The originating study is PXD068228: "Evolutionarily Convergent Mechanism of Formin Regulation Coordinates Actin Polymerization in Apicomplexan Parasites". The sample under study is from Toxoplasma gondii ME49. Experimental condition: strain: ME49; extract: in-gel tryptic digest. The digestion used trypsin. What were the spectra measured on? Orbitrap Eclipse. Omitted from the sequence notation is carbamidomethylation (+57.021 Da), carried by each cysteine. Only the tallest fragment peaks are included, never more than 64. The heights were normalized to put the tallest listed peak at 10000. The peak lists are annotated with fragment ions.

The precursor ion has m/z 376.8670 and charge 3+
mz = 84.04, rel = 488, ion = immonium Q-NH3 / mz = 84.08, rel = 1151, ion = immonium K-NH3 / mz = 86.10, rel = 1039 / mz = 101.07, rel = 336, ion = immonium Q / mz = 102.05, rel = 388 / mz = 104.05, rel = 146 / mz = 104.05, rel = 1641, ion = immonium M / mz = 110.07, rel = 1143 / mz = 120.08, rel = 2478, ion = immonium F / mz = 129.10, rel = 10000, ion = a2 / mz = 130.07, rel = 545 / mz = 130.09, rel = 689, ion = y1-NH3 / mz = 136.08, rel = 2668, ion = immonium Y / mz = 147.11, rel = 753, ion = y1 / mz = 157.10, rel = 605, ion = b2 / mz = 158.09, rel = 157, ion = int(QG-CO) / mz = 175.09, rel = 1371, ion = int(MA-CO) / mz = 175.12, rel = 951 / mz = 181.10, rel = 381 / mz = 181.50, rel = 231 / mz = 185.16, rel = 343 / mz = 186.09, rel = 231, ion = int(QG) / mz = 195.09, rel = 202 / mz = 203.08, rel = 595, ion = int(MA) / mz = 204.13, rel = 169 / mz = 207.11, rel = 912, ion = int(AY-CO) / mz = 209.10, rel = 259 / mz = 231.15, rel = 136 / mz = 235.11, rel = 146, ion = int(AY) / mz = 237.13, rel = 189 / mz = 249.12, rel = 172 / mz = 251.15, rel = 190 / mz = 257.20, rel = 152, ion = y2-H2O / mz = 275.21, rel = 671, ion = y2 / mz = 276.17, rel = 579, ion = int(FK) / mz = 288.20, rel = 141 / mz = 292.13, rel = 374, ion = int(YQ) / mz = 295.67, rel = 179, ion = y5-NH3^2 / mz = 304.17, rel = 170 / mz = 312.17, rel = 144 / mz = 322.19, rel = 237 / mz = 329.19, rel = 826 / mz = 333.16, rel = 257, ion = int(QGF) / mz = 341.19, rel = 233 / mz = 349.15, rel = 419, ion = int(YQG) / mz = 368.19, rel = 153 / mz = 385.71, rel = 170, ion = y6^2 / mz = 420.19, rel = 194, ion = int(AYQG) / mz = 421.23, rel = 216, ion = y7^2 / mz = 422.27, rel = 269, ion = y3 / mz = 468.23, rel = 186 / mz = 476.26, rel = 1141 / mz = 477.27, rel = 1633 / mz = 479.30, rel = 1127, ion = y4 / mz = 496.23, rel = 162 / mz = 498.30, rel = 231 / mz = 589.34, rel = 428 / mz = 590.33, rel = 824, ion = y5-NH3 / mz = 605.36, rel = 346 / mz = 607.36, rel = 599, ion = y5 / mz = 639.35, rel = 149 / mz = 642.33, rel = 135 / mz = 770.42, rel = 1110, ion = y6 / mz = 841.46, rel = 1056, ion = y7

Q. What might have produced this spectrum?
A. GVMAYQGFKK, 99%